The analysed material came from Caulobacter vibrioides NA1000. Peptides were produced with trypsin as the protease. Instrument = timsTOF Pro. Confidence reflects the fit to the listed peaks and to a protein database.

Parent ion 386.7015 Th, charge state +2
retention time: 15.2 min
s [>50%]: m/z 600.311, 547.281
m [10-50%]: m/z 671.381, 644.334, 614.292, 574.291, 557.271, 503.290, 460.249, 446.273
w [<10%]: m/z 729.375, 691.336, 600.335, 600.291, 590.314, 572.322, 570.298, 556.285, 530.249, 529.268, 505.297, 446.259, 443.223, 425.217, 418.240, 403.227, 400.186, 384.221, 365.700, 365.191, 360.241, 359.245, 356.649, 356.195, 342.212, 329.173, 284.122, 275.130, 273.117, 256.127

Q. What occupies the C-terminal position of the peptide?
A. The residue is arginine (R).

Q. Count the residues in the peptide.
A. Its length is 8 residues.

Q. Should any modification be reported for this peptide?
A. The answer is no.

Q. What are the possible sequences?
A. AGPSGLDR - 95%

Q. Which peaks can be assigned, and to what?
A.
547.28  y5
460.25  y4
644.33  y6
529.27  y5-H2O
273.12  y2-NH3
530.25  y5-NH3
403.23  y3
443.22  y4-NH3

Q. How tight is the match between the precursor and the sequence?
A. +1.2 ppm, based on a calculated m/z of 386.7010.

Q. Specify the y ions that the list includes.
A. y3, y4, y5 and y6.

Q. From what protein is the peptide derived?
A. DNA repair protein RecN (CCNA_02062, A0A0H3C835), residues 415 to 422.

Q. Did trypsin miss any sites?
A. No missed cleavages.